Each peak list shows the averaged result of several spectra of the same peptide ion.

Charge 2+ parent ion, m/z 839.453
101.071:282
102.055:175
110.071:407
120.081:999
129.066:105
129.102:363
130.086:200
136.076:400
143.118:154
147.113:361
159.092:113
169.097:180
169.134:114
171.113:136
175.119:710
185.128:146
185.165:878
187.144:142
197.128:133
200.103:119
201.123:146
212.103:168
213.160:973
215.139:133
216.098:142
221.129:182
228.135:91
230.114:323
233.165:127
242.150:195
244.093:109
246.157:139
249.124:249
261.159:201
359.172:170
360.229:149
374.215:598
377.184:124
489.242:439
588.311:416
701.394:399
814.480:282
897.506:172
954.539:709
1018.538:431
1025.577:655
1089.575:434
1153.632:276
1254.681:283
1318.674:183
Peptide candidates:
1. VLFTQAGM(+15.99)LLVDQAR - 99%
Elemental formula: C74H124N20O22S | Matched intensity: 76% | Bond coverage: 11 of 14 | Order not fixed by the main ion series: V1-L2, T4-Q5, G7-M8
Assignments:
101.071,immonium Q
120.081,immonium F
129.066,int(AG)
175.119,y1
185.165,a2
200.103,int(QA)
212.103,int(TQ-H2O)
213.160,b2
216.098,int(DQ-CO)
221.129,int(FT-CO)
230.114,int(TQ)
233.165,int(LF-CO)
244.093,int(DQ)
246.157,y2
249.124,int(FT)
261.159,int(LF)
359.172,int(FTQ-H2O)
360.229,b3
374.215,y3
377.184,int(FTQ)
489.242,y4
588.311,y5
701.394,y6
814.480,y7
897.506,y8-CH4SO
954.539,y9-CH4SO
1018.538,y9
1025.577,y10-CH4SO
1089.575,y10
1153.632,y11-CH4SO
1254.681,y12-CH4SO
1318.674,y12

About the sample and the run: Derived from Escherichia coli. The fragmentation method was HCD.